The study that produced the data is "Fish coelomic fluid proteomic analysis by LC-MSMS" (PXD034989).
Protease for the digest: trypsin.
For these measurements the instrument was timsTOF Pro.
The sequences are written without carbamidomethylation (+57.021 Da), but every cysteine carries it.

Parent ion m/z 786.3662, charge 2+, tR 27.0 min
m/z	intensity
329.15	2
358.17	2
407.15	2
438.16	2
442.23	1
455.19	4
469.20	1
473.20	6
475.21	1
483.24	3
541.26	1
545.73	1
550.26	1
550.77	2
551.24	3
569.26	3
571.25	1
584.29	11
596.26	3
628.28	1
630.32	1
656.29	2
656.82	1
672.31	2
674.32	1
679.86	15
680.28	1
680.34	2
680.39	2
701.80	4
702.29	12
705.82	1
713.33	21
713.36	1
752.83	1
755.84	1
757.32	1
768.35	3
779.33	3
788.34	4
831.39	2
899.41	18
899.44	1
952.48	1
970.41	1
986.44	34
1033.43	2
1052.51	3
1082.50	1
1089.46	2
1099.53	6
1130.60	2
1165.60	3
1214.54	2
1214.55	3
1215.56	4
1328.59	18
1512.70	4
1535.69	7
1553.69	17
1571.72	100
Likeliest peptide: GSVNDISWETHNGR (99%)
Elemental formula: C65H98N22O24
Monoisotopic mass: 1570.7124 Da
Intensity explained: 67%
Backbone bonds with an ion: 8 of 13
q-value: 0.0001
Precursor neutral mass: 1570.718 Da
Order not fixed by the main ion series: G1-V3, H11-R14
Annotated peaks:
- 329.15: y3-NH3
- 358.17: b4
- 455.19: b5-H2O
- 473.20: b5
- 483.24: y4
- 541.26: y9-H2O 2+
- 550.26: y9 2+
- 550.77: y9 2+ isotope
- 569.26: b6-NH3
- 584.29: y5
- 656.29: b7-NH3
- 705.82: y12-NH3 2+
- 713.33: y6
- 899.41: y7
- 970.41: b9-H2O
- 986.44: y8
- 1082.50: y9-NH3
- 1099.53: y9
- 1214.55: y10
- 1215.56: y10 isotope
- 1328.59: y11
- 1571.72: precursor